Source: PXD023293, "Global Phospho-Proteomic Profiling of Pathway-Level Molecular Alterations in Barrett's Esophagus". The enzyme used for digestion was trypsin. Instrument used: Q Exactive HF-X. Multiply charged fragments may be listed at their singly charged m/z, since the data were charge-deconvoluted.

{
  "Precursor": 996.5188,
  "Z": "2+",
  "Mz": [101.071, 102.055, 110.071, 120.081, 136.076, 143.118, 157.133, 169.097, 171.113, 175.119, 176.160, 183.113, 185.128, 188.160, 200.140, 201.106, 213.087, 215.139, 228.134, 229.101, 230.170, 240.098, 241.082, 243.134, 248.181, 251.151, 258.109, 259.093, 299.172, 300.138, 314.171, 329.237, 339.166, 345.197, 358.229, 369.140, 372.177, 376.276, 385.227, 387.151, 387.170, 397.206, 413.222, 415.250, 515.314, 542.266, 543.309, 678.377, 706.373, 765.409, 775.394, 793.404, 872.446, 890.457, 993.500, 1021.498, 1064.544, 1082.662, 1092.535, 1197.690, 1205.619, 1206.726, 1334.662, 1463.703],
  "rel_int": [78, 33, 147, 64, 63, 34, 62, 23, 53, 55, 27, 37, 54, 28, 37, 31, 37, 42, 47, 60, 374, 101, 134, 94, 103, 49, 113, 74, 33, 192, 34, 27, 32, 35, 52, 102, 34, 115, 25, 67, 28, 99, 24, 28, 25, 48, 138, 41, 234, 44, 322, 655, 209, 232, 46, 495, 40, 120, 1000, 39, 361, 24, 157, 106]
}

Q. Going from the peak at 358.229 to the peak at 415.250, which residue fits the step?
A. The gap is 57.021, which matches glycine (G), residue mass 57.021.

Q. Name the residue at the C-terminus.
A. L/I = leucine or isoleucine.

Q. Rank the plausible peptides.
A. [TMT6plex]-QGQYSPMAIEEQVAVI
Conf.: 99%

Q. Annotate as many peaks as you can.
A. imm Q = 101.07, imm E = 102.06, imm Y = 136.08, int. VA-CO = 143.12, int. AI-CO = 157.13, int. VA = 171.11, int. AI = 185.13, int. QV-CO = 200.14, int. PM-CO = 201.11, int. IE-CO = 215.14, int. QV = 228.13, int. PM = 229.10, tag ion = 230.17, int. EQ-H2O = 240.10, int. EE-H2O = 241.08, int. IE = 243.13, int. EQ = 258.11, int. EE = 259.09, int. QVA = 299.17, int. PMA = 300.14, int. AIE = 314.17, b1+ = 358.23, int. EEQ-H2O = 369.14, int. IEE = 372.18, int. EEQ = 387.15, int. SPMA = 387.17, int. PMAI = 413.22, b2+ = 415.25, a3+ = 515.31, int. PMAIE = 542.27, b3+ = 543.31, a4+ = 678.38, b4+ = 706.37, a5+ = 765.41, b5-H2O+ = 775.39, b5+ = 793.40, b6-H2O+ = 872.45, b6+ = 890.46, a7+ = 993.50, b7+ = 1021.50, a8+ = 1064.54, b8+ = 1092.54, b9+ = 1205.62, b10+ = 1334.66, b11+ = 1463.70

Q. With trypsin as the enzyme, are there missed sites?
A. Count: 0.